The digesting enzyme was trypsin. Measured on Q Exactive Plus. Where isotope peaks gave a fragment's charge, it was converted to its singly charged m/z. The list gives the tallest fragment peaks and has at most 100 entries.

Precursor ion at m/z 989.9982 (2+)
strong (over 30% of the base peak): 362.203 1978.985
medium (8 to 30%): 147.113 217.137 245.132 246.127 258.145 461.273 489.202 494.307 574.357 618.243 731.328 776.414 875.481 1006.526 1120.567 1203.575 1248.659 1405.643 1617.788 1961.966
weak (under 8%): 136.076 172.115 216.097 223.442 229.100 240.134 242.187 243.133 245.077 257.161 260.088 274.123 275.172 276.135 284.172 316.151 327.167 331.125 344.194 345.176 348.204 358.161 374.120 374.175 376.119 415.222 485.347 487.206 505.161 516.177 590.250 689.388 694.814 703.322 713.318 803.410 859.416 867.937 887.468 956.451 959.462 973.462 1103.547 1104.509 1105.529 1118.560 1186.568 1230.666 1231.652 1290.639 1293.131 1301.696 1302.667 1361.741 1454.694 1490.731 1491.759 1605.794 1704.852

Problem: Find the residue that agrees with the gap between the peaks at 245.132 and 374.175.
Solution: Gap 129.043: glutamate (E), residue mass 129.043.

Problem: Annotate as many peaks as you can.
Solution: 147.11 y1+ +K, 275.17 y2+ +Q, 362.20 y3+ +S, 461.27 y4+ +V, 574.36 y5+ +I, 689.39 y6+ +D, 776.41 y7+ +S, 875.48 y8+ +V, 1006.53 y9+ +M, 1120.57 y10+ +N, 1248.66 y11+ +K, 1361.74 y12+ +L, 803.41 y14++ +DE, 867.94 y15++ +E, 245.13 b2+ +ML, 374.18 b3+ +E, 489.20 b4+ +D, 618.24 b5+ +E, 731.33 b6+ +L, 859.42 b7+ +K, 973.46 b8+ +N, 1104.51 b9+ +M, 1203.58 b10+ +V, 1405.64 b12+ +SD, 703.32 b12++, 1617.79 b14+ +IV, 257.16 y2-H2O+, 258.15 y2-NH3+, 344.19 y3-H2O+, 345.18 y3-NH3+, 1103.55 y10-NH3+, 713.32 b6-H2O+, 694.81 b12-NH3++, 217.14 a2+, 590.25 a5+, 1978.99 precursor+, 216.10 int. SQ, 242.19 int. LK, 243.13 int. LE, 245.08 int. ED, 316.15 int. SDI, 358.16 int. LED, 374.12 int. EDE, 415.22 int. VSDI, 487.21 int. LEDE

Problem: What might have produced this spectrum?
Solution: MLEDELKNMVSDIVSQK, probability 0.99

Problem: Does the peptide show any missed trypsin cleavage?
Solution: The chain stayed uncut after K7, which makes 1.

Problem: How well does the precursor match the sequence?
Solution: m/z (calc) = 989.9948; error = +3.4 ppm.